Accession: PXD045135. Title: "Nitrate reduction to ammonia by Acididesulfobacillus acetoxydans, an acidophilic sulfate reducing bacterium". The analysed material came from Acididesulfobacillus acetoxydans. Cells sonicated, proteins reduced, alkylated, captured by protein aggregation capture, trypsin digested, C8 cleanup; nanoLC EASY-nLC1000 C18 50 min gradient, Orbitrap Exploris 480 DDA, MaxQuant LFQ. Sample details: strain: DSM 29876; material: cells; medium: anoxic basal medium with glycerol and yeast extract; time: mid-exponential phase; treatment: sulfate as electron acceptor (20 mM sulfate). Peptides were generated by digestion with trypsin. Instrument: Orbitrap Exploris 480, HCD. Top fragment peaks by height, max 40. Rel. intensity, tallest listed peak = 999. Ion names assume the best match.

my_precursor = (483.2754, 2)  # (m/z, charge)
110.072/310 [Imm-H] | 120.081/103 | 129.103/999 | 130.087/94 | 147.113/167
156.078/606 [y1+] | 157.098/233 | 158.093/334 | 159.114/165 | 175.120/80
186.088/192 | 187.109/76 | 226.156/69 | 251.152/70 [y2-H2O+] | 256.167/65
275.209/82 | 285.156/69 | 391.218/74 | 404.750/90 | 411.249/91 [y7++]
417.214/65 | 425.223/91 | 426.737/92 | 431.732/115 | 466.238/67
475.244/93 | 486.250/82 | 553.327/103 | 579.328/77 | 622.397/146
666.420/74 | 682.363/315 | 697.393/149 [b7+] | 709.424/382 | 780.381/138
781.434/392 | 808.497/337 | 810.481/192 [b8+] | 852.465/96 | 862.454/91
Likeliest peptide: SGPKIDVLH - fairly high, 90%
Modified residues: none
Molecular formula: C43H72N12O13
Theoretical neutral mass: 964.5342 Da
Cleavages seen: 3 of 8
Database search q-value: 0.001
Protein: Diacylglycerol kinase (DEACI_1962, A0A8S0XCC8)
Location: 295-303
Order not fixed by the main ion series: S1-G2, P3-V7
Further peaks fit a co-eluting peptide: GVVSFTVKK (2+, m/z 482.80): y1+ 147.113, b2+ 157.098, b3+ 256.167, y2+ 275.209, y5+ 622.397, y6+ 709.424, y7+ 808.497